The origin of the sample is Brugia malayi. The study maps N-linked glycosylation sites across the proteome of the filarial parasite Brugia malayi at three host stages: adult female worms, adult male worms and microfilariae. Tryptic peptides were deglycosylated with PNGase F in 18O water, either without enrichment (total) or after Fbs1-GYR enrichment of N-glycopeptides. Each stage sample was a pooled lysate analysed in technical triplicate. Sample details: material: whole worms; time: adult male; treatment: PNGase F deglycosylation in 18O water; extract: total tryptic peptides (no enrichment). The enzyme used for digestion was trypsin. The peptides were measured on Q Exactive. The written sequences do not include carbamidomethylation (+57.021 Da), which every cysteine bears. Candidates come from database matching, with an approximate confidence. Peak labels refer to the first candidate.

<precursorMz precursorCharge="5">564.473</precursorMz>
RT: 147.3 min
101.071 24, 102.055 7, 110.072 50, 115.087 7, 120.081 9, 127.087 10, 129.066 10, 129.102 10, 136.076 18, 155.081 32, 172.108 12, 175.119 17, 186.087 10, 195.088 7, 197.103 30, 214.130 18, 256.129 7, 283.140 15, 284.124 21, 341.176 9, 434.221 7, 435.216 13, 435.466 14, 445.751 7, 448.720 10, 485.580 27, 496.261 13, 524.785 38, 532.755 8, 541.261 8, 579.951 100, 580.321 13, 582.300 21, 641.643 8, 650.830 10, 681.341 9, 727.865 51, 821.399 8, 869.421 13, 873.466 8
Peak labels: y(1) at 175.119 | y(6) at 580.321 | y(9)++ at 445.751 | y(11)++ at 524.785 | y(12)++ at 582.300 | y(13)++ at 650.830 | y(13)+++ at 434.221 | y(15)++ at 727.865 | y(15)+++ at 485.580 | y(18)++ at 869.421 | y(18)+++ at 579.951 | y(20)+++ at 641.643 | b(2) at 214.130 | b(5) at 496.261 | b(7) at 681.341 | b(7)++ at 341.176 | b(9)++ at 448.720 | b(11)++ at 541.261 | y(9)-NH3 at 873.466 | b(2)-NH3 at 197.103 | internal PG-CO at 127.087 | internal PG at 155.081 | internal GQ at 186.087 | internal GH at 195.088 | internal GTP at 256.129 | internal PGQ at 283.140 | internal PGE at 284.124 | imm Q at 101.071 | imm E at 102.055 | imm H at 110.072
Best candidate: GRPGQQGSQGQPGEPGHDGTPGRPGPPGR, high
Modifications: none; Monoisotopic mass: 2817.3403 Da; Matched intensity: 85%; Protein: Bm2854 (Bm2854, A0A0K0J7S1); Position in protein: 178-206; Organism: Brugia malayi; Measured neutral mass: 2817.329 Da; Order taken from the database: G1-R2, P3-Q5, Q6-G7, S8-Q9, G10-Q11, P12-E14, P15-G16, G19-T20, P21-R23, P24-G28